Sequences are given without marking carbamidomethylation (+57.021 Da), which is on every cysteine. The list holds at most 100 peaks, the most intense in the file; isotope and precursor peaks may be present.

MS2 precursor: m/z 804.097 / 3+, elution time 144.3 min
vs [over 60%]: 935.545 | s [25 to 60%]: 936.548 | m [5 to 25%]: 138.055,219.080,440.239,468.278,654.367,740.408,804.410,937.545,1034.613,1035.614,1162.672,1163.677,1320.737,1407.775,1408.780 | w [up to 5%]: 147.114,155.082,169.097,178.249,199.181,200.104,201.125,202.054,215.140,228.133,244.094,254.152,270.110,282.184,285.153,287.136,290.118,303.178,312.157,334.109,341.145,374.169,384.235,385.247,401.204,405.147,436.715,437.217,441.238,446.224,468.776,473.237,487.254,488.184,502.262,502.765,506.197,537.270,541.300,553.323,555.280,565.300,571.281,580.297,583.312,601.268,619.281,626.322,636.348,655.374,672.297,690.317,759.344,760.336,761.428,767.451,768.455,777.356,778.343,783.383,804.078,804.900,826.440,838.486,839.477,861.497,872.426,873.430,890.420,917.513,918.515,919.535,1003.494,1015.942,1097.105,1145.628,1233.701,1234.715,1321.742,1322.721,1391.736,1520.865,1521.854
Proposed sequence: AM[Oxidation]ADTLASILSSAQVPAITIHGAR (confident)
PTMs: oxidation on M2 | Chemical formula: C103H176N30O34S | Monoisotopic mass: 2409.2686 Da | Explained intensity: 80% | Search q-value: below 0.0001 | Observed mass: 2409.269 Da
Assignments: y3+ (303.18) | y4+ (440.24) | y5+ (553.32) | y6+ (654.37) | y7+ (767.45) | y7++ (384.24) | y8+ (838.49) | y9+ (935.55) | y9++ (468.28) | y10+ (1034.61) | y11+ (1162.67) | y12+ (1233.70) | y13+ (1320.74) | y14+ (1407.78) | y15+ (1520.87) | b2+ (219.08) | b3+ (290.12) | b4+ (405.15) | b5+ (506.20) | b6+ (619.28) | b7+ (690.32) | b8+ (777.36) | b9+ (890.42) | b10+ (1003.49) | y6-H2O+ (636.35) | y9-NH3+ (918.52) | y11-NH3+ (1145.63) | b2-CH4SO+ (155.08) | b4-CH4SO+ (341.15) | b5-H2O+ (488.18) | b6-CH4SO+ (555.28) | b6-H2O+ (601.27) | b7-H2O+ (672.30) | b8-H2O+ (759.34) | b9-H2O+ (872.43) | internal PA (169.10) | internal AQ (200.10) | internal SI (201.13) | internal TL (215.14) | internal QV (228.13) | internal PAI (282.18) | internal SAQ (287.14) | internal M[Oxidation]AD (334.11) | internal SSAQ (374.17) | internal LASI (385.25) | internal ADTL (401.20) | y4+ M+1 (441.24) | y9++ M+1 (468.78) | y6+ M+1 (655.37) | y7+ M+1 (768.46) | b9-H2O+ M+1 (873.43) | y9+ M+1 (936.55) | y9+ M+2 (937.55) | y10+ M+1 (1035.61) | y11+ M+1 (1163.68) | y12+ M+1 (1234.72) | y13+ M+1 (1321.74) | y14+ M+1 (1408.78)

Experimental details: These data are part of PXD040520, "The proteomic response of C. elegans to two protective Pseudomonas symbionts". Organism of origin: Caenorhabditis elegans. For digestion, trypsin was used. Recorded with HCD fragmentation (instrument: Orbitrap Fusion Lumos).